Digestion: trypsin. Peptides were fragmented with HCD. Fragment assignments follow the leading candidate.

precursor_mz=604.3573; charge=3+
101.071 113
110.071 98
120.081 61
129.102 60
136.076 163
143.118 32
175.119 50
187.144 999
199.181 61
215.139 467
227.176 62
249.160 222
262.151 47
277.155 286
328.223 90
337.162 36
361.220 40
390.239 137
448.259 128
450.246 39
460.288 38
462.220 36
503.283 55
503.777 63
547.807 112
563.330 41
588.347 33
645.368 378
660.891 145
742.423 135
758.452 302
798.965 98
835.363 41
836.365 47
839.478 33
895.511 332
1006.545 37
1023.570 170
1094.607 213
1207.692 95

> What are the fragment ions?
101.071 is imm Q | 110.071 is imm H | 136.076 is imm Y | 175.119 is y1 | 187.144 is a2 | 199.181 is int(LL-CO) | 215.139 is b2 | 227.176 is int(LL) | 249.160 is int(LY-CO) | 262.151 is y2 | 277.155 is int(LY) | 328.223 is b3 | 337.162 is int(AQH) | 361.220 is y3 | 390.239 is int(LLY) | 448.259 is y8^2+ | 450.246 is int(LAQH) | 460.288 is y4 | 503.283 is y9-H2O^2+ | 503.777 is y9-NH3^2+ | 547.807 is y10^2+ | 588.347 is y5 | 645.368 is y6 | 660.891 is y12^2+ | 742.423 is y13^2+ | 758.452 is y7 | 798.965 is y14^2+ | 895.511 is y8 | 1006.545 is y9-NH3 | 1023.570 is y9 | 1094.607 is y10 | 1207.692 is y11

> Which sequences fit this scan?
  TLLYLLAQHLGQVVSR - almost certain

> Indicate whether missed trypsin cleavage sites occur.
There are none.